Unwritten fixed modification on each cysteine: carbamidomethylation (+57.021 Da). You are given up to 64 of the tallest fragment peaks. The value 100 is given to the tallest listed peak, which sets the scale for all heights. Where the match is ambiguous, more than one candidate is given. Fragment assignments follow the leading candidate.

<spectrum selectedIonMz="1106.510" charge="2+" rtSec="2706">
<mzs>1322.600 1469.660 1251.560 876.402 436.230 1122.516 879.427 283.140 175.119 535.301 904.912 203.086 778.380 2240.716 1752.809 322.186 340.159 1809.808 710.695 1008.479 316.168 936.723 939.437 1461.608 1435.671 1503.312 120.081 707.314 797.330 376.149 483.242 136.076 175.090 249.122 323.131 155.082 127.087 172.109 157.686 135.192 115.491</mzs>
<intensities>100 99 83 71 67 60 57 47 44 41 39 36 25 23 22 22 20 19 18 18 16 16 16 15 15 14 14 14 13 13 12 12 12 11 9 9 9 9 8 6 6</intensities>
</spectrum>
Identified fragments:
m/z 120.081: F immonium
m/z 127.087: GP-CO internal
m/z 155.082: GP internal
m/z 175.090: a2
m/z 175.119: y1
m/z 203.086: b2
m/z 283.140: PGQ internal
m/z 316.168: b3
m/z 322.186: y2
m/z 340.159: GPGQ internal
m/z 436.230: y3
m/z 535.301: y4
m/z 778.380: y6
m/z 876.402: y15^2
m/z 879.427: y7
m/z 904.912: y16^2
m/z 1008.479: y8
m/z 1122.516: y9
m/z 1251.560: y10
m/z 1322.600: y11
m/z 1469.660: y12
Interpretation: AMLSGPGQFAENETNEVNFR selected as M+1
Confidence: probable
Molecular formula: C94H143N27O33S; Intensity explained: 77%; Precursor neutral mass: 2211.005 Da (M+1 peak); Residues the ladder does not order: A1-M2, P6-Q8, N15-E16

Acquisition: The sample comes from Homo sapiens. Digestion enzyme: trypsin. The experiment used HCD for fragmentation.